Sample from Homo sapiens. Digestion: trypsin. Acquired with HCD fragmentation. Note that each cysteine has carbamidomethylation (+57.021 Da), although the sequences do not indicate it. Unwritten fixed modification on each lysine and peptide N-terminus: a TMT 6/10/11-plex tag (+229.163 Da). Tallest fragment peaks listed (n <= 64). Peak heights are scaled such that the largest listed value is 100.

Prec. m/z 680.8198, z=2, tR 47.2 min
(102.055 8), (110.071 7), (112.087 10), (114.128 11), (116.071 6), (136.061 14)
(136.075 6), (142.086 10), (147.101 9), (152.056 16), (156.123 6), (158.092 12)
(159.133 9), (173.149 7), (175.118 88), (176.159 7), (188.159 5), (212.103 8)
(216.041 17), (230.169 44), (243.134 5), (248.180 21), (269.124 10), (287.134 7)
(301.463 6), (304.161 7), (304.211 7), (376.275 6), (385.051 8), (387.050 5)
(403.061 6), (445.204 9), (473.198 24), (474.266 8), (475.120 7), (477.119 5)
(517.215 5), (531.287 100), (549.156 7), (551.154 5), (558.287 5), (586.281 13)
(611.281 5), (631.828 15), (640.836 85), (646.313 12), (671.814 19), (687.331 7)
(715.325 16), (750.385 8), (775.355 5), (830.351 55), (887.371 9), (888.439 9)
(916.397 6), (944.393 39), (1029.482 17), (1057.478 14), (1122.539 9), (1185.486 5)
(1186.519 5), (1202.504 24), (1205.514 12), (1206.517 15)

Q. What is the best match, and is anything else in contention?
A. Y(ph)LEDGGLER
How sure: 0.99
Other contenders: -

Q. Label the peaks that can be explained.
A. {"y5": 531.29, "y1": 175.12, "b4": 830.35, "cleaved tag": 230.17, "b6": 944.39, "b1": 473.20, "prec-18^2": 671.81, "Y(ph) immonium": 216.04, "a7": 1029.48, "b3": 715.33, "prec-98^2": 631.83, "b7": 1057.48, "b2": 586.28, "y1-17": 158.09, "y6": 646.31, "R-17 immonium": 112.09, "b5": 887.37, "y8": 888.44, "a1": 445.20, "E immonium": 102.06, "y4": 474.27, "y2": 304.16, "y2-17": 287.13, "a3": 687.33, "Y immonium": 136.08, "a6": 916.40, "internal LE": 243.13, "a2": 558.29, "y7": 775.36, "b8": 1186.52}

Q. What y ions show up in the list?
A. y1, y2, y4, y5, y6, y7 and y8.

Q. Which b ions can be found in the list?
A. b1, b2, b3, b4, b5, b6, b7 and b8.